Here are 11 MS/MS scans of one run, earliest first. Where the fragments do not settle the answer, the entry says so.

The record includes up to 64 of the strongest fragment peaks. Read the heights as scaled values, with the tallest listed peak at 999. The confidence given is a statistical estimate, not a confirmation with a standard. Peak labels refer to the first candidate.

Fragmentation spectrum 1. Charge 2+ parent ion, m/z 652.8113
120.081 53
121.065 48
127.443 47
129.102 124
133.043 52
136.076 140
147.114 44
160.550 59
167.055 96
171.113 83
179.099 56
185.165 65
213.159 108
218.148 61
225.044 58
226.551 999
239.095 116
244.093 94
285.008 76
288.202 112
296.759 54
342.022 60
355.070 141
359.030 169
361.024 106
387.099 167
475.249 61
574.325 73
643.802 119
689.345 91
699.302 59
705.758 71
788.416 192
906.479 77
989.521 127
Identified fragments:
129.102 y1-H2O
133.043 immonium C(cam)
147.114 y1
218.148 y2
244.093 b2
387.099 b3-NH3
475.249 y5
574.325 y6
643.802 prec-H2O^2
689.345 y7
788.416 y8
Putative peptide: QDC[Carbamidomethyl]IVDVDAAAK (0.99)
Modified residues: carbamidomethylation on C3; Elemental formula: C53H89N15O21S; Matched intensity: 27%

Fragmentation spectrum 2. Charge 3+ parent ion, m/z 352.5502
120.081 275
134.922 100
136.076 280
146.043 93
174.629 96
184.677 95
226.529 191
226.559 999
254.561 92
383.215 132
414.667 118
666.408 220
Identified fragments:
136.076 immonium Y
383.215 y3
666.408 y6
Putative peptide: LLYGLIHAR (0.90)
Modified residues: none; Elemental formula: C50H82N14O11; Matched intensity: 23%

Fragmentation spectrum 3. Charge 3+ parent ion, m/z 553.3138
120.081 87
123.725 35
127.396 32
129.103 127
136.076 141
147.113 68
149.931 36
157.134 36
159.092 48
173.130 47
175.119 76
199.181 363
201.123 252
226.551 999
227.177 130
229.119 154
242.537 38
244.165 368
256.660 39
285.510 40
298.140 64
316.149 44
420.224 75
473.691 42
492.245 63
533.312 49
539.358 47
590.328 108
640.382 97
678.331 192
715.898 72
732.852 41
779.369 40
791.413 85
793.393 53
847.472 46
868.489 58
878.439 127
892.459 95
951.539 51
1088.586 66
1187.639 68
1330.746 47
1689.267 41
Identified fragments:
129.103 y1-H2O
147.113 y1
159.092 immonium W
256.660 b6^2
420.224 y3
533.312 y4
590.328 y5
640.382 b8
868.489 b10
951.539 b11-H2O
Putative peptide: KGVLGGGALDTVGIWSK (0.90)
Modified residues: none; Elemental formula: C75H124N20O22; Matched intensity: 15%

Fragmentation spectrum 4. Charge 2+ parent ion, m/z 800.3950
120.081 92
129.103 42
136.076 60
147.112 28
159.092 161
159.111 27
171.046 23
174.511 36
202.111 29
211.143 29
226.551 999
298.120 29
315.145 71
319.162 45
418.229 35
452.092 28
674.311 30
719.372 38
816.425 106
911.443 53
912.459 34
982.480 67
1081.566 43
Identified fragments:
120.081 immonium F
129.103 y1-H2O
136.076 immonium Y
147.112 y1
159.092 immonium W
319.162 y3
418.229 y4
911.443 y9
982.480 y10
1081.566 y11
Putative peptide: GFWQVASTAYAVDGK (0.90)
Modified residues: none; Elemental formula: C74H106N18O22; Matched intensity: 30%

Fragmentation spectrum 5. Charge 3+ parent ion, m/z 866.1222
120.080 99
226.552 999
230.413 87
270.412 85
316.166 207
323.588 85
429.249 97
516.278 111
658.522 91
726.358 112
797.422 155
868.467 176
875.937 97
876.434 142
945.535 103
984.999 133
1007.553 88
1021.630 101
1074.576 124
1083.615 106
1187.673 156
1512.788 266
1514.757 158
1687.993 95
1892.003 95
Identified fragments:
120.080 immonium F
316.166 internal PFA
429.249 internal PFAI
516.278 b5
797.422 y7
868.467 y8
875.937 y16-H2O^2
876.434 y16-NH3^2
1512.788 y14
1514.757 b14
Putative peptide: ISPFAIAQQQPGEFTIASIAHQNK (0.60) or none of these (0.40)

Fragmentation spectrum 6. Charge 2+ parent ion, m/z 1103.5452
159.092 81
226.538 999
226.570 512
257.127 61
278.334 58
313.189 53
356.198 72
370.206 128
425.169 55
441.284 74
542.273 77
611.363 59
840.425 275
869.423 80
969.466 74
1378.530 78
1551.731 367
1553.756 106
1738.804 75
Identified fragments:
159.092 immonium W
313.189 b3
370.206 b4
840.425 y7
869.423 y14^2
969.466 y8
1551.731 y13
Putative peptide: IAQGVWPDEIQEPNYFTAK (0.90)
Modified residues: none; Elemental formula: C102H148N24O31; Matched intensity: 32%

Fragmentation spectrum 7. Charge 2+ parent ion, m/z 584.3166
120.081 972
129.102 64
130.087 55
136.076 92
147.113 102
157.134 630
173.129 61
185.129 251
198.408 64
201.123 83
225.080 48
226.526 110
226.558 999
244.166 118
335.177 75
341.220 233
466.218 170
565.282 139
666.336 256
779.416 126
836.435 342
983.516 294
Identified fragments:
120.081 immonium F
129.102 y1-H2O
130.087 y1-NH3
147.113 y1
157.134 a2
173.129 internal TV-CO
185.129 b2
201.123 internal TV
335.177 y3
466.218 y4
565.282 y5
666.336 y6
779.416 y7
836.435 y8
983.516 y9
Putative peptide: ALFGLTVMGMK (0.99)
Modified residues: none; Elemental formula: C53H90N12O13S2; Matched intensity: 69%

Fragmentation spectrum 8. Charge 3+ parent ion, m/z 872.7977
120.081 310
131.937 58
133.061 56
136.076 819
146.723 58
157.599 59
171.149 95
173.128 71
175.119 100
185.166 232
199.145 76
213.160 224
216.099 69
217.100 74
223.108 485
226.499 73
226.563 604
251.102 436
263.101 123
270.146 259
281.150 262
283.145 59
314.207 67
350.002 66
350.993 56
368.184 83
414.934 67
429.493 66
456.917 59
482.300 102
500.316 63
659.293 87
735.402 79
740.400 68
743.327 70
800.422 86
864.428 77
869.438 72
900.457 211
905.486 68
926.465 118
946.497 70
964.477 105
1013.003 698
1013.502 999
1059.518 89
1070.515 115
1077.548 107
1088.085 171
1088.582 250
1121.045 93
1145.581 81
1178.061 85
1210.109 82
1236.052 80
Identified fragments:
120.081 immonium F
171.149 a2
175.119 y1
199.145 b2
740.400 y12^2
905.486 y7
926.465 y15^2
1088.085 y18^2
1088.582 y18^2 13C
1145.581 y19^2
Putative peptide: VVQDPLIDQEGRTFLFEINNIR (0.90)
Modified residues: none; Elemental formula: C117H186N32O36; Matched intensity: 15%

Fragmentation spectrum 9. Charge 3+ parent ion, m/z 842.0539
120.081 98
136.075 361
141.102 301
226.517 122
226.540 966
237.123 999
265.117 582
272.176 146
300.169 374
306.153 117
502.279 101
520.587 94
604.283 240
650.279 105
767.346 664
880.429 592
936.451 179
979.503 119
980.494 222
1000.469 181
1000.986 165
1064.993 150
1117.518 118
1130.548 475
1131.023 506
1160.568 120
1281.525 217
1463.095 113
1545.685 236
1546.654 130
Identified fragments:
136.075 immonium Y
237.123 a2
265.117 b2
604.283 y4
650.279 b10-NH3^2
767.346 y5
880.429 y6
979.503 y7
1000.469 y15^2
1064.993 y16^2
Putative peptide: TYMEELREYTNDVLYENWR (0.90)
Modified residues: none; Elemental formula: C112H162N28O37S; Matched intensity: 45%

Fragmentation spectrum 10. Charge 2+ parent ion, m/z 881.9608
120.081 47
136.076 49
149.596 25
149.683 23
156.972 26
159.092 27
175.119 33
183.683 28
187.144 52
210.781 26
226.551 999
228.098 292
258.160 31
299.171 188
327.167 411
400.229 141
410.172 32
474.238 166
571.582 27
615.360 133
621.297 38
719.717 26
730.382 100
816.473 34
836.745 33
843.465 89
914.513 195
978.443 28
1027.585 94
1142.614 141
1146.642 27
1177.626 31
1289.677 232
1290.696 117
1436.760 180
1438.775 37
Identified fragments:
120.081 immonium F
175.119 y1
228.098 b2
299.171 a3
327.167 b3
400.229 y4
410.172 internal FFD
474.238 b4
615.360 y6
621.297 b5
730.382 y7
843.465 y8
914.513 y9
1027.585 y10
1142.614 y11
1289.677 y12
1436.760 y13
Putative peptide: [Acetyl]-ANVFFDIAIDSKPAGR (0.99)
Modified residues: acetylation on the N-terminus; Elemental formula: C80H123N21O24; Matched intensity: 60%

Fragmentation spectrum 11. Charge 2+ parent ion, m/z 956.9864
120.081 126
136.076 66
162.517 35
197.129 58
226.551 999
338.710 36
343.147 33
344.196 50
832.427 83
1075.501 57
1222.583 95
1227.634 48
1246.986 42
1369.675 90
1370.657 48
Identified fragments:
120.081 immonium F
344.196 internal FPV
832.427 y7
1075.501 y9
1222.583 y10
1369.675 y11
Putative peptide: ISFPVFFNEPTSMLQR (0.90)
Modified residues: none; Elemental formula: C89H133N21O24S; Matched intensity: 27%

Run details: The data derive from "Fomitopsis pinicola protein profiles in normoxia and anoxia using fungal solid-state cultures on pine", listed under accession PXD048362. Taxonomy: Fomitopsis pinicola. Digest: trypsin. Instrument of acquisition: Orbitrap Exploris 480.